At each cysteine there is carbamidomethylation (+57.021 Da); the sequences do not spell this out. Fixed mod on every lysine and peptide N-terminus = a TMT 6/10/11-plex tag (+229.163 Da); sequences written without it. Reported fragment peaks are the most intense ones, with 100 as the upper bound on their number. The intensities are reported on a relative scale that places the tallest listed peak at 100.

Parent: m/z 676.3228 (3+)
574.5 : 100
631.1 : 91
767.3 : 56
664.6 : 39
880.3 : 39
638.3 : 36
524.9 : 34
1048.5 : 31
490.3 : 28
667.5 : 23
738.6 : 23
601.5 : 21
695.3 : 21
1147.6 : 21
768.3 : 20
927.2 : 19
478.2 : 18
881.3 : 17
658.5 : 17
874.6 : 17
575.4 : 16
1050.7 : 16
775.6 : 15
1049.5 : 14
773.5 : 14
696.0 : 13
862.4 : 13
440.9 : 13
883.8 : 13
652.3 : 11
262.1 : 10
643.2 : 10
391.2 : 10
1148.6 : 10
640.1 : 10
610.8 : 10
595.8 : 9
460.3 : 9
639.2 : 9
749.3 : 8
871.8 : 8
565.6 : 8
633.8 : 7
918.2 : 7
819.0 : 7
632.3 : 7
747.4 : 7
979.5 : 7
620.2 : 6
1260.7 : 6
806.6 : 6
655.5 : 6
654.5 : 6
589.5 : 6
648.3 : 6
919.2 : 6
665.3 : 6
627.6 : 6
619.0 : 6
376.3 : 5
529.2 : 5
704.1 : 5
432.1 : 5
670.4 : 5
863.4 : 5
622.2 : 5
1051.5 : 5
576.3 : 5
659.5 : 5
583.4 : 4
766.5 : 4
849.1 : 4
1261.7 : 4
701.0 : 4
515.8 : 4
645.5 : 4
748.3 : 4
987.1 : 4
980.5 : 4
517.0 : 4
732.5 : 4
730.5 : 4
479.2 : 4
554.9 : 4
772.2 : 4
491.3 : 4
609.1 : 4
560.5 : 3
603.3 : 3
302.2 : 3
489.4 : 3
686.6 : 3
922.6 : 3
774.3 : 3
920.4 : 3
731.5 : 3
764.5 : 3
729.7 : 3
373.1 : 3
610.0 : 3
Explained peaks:
262.1: y2
391.2: y3
478.2: y4
638.3: y5
767.3: y6
880.3: y7
440.9: y7++
979.5: y8
490.3: y8++
554.9: y9++
583.4: y10++
747.4: b5
1048.5: b8
524.9: b8++
1147.6: b9
574.5: b9++
1260.7: b10
631.1: b10++
695.3: b11++
775.6: b12++
819.0: b13++
883.8: b14++
927.2: b15++
749.3: y6-H2O
667.5: y12-H2O++
658.5: b4-H2O
874.6: b14-H2O++
460.3: b7++ or y4-H2O
862.4: b6 or y7-H2O
479.2: y4 M+1
639.2: y5 M+1
659.5: b4-H2O M+1
748.3: b5 M+1
768.3: y6 M+1
881.3: y7 M+1
980.5: y8 M+1
1049.5: b8 M+1
1148.6: b9 M+1
1261.7: b10 M+1
What it could be:
1. TLMTADGEVLECSESR, 99%
Elemental formula: C79[13C]4H140N21[15N]O32S2
Calculated mass: 2025.9550 Da
Precursor error: -4.2 ppm
Intensity explained: 65%
Precursor neutral mass: 2025.947 Da
Termini: one end was not made by the enzyme

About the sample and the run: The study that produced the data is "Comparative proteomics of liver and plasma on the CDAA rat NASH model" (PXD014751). The material is from Rattus norvegicus. The sample: strain: Han Wistar (RjHan:WI); time: 12 weeks on diet; diet: CDAA and CSAA animals mixed in one TMT plex. Digested with trypsin. Acquired on Orbitrap Fusion Lumos with CID. Low-resolution MS/MS; allow 0.5 m/z on fragment masses.